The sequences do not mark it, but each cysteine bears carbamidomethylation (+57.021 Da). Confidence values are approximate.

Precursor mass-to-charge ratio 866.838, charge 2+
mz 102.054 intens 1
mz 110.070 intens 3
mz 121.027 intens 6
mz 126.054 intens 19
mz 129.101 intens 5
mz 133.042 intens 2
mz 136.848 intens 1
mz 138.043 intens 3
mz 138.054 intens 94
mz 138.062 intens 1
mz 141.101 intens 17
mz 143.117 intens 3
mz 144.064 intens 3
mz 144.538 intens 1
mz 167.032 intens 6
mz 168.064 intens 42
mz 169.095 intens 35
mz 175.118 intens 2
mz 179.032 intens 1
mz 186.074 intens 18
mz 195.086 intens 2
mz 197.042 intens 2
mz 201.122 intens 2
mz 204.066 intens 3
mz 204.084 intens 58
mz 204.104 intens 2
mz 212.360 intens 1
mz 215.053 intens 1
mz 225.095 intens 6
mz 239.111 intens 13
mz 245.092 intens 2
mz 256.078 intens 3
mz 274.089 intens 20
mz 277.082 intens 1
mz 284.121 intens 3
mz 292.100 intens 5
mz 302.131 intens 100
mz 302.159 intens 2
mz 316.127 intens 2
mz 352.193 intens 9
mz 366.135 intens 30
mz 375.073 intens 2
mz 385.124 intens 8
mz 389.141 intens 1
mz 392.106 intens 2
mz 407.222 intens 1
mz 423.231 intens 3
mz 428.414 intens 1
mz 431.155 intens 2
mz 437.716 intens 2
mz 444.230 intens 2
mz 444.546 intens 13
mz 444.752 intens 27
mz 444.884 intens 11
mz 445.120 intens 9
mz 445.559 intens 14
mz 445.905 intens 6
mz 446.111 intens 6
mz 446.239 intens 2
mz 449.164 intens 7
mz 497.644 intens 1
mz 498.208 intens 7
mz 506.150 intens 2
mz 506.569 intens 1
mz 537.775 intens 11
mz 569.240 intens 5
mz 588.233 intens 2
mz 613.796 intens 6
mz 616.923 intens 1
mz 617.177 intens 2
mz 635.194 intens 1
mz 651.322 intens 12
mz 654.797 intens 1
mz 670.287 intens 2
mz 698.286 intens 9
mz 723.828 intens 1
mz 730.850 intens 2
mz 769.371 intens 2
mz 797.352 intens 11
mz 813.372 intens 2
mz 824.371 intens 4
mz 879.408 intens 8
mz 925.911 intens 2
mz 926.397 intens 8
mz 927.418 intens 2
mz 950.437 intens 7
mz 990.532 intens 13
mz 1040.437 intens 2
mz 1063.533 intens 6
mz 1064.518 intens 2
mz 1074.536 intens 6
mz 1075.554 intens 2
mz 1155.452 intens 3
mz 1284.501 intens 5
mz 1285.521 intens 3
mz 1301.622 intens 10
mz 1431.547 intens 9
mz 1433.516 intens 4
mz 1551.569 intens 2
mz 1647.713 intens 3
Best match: SHCIAEVENDEM[Oxidation]PAD - probable, 90%
Modified residues: oxidation on M12; Elemental formula: C68H105N19O30S2; Theoretical neutral mass: 1731.6716 Da; Share of listed intensity explained: 24%; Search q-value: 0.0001; Protein: Albumin (ALB, P02768); Protein's organism: Homo sapiens; Measured neutral mass: 1731.661 Da; Stretches of unproven order: S1-H2, P13-D15
Annotation: 302.131 y3, 449.164 y4, 225.095 b2, 385.124 b3, 498.208 b4, 569.240 b5, 698.286 b6, 797.352 b7, 926.397 b8, 1040.437 b9, 1155.452 b10, 1284.501 b11, 1431.547 b12, 284.121 y3-H2O, 431.155 y4-H2O, 670.287 a6, 316.127 int M[Oxidation]PA, 392.106 int DEM[Oxidation], 506.150 int NDEM[Oxidation], 102.054 imm(E), 110.070 imm(H), 133.042 imm(C(cam))

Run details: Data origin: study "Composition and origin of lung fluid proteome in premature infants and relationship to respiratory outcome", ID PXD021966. Sample organism: Homo sapiens. Experimental condition: material: blood plasma; clinical group: intubated premature infant with lung injury. Digestion protease: trypsin. The mass spectrometer used was Q Exactive, with HCD as the fragmentation method.